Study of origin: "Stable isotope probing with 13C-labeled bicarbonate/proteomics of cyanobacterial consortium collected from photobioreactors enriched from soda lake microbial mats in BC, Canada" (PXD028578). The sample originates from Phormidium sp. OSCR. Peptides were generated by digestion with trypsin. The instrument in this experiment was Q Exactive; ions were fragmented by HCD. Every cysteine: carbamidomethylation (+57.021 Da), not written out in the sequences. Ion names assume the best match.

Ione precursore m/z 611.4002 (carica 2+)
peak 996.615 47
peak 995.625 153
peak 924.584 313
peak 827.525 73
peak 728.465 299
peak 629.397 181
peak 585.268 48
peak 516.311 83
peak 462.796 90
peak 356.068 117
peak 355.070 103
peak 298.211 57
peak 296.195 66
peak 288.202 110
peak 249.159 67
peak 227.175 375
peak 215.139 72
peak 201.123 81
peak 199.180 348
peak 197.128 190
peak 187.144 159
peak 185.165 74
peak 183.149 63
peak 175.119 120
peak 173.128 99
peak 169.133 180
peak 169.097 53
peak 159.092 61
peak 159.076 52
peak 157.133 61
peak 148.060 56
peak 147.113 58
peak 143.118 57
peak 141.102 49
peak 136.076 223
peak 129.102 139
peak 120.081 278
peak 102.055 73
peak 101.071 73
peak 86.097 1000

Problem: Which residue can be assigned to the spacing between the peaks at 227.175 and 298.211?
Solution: Spacing 71.036 -> alanine (A), residue mass 71.037.

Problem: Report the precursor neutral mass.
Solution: The expression (m/z − 1.00728) × 2 evaluates to 1220.786 Da.

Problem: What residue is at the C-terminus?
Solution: R = arginine.

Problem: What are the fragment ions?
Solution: 86.10 imm. L/I, 227.18 b2, 199.18 a2, 924.58 y8, 728.47 y6, 197.13 internal PV, 629.40 y5, 169.13 internal PV-CO, 995.63 y9, 175.12 y1, 288.20 y2, 462.80 y8 2+, 516.31 y4, 827.53 y7, 102.06 imm. E, 296.20 internal PVV, 298.21 b3, 169.10 internal AP, 141.10 internal AP-CO

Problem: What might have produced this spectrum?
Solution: ILAPVVIVELR (0.99)

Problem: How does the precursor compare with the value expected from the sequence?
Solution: Calculated m/z 611.4001 implies an error of +0.2 ppm.

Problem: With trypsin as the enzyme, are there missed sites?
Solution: Count: 0.

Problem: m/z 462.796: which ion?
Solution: What appears at m/z 462.796 is y8 2+, namely the last 8 residues (PVVIVELR), charge 2+.

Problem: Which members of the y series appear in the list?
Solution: y1, y2, y4, y5, y6, y7, y8 and y9.